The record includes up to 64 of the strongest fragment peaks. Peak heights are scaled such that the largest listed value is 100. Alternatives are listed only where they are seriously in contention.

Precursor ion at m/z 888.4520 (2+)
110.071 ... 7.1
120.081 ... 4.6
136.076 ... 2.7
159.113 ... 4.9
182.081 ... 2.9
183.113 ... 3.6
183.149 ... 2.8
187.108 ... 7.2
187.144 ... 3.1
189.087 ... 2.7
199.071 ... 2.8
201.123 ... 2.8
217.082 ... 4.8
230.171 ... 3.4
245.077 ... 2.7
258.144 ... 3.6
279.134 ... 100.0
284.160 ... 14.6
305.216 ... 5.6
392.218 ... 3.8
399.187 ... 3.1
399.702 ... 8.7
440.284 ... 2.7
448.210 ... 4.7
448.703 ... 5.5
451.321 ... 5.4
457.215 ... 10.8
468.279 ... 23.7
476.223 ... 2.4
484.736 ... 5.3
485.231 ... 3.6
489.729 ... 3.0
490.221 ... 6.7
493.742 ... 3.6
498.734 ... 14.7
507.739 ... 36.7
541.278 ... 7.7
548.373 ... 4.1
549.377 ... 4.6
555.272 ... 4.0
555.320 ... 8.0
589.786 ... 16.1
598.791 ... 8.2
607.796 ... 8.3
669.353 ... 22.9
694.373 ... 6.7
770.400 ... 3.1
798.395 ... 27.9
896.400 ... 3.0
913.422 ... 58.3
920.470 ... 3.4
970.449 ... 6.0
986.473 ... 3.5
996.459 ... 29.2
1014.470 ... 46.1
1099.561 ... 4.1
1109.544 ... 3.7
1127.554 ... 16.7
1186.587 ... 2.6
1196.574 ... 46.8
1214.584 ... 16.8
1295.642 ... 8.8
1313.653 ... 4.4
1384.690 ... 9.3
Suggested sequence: (+304.21)-YSNEDTLSVALPY
Estimated confidence: confident, 99%
Modifications: a TMTpro tag on the N-terminus | Bonds covered: 11 of 12 | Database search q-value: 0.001 | Organism: Homo sapiens | Precursor neutral mass: 1774.889 Da | Peptide ends: one end was not made by the enzyme | Residues the ladder does not order: S2-N3
Annotated peaks: 182.081 is y1, 279.134 is y2, 392.218 is y3, 468.279 is b1, 669.353 is b3, 798.395 is b4, 913.422 is b5, 1014.470 is b6, 1127.554 is b7, 1214.584 is b8, 1313.653 is b9, 1384.690 is b10, 896.400 is b5-17, 996.459 is b6-18, 1109.544 is b7-18, 1196.574 is b8-18, 1295.642 is b9-18, 440.284 is a1, 770.400 is a4, 986.473 is a6, 1099.561 is a7, 1186.587 is a8, 159.113 is int SV-28, 183.113 is int LS-18, 187.108 is int SV, 189.087 is int DT-28, 199.071 is int DT-18, 201.123 is int LS, 217.082 is int DT, 245.077 is int ED, 258.144 is int SVA, 136.076 is imm Y, 305.216 is whole tag

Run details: Sampled organism(s): Homo sapiens. Sample conditions: material: cells. Digested with trypsin. Method used for fragmentation: HCD.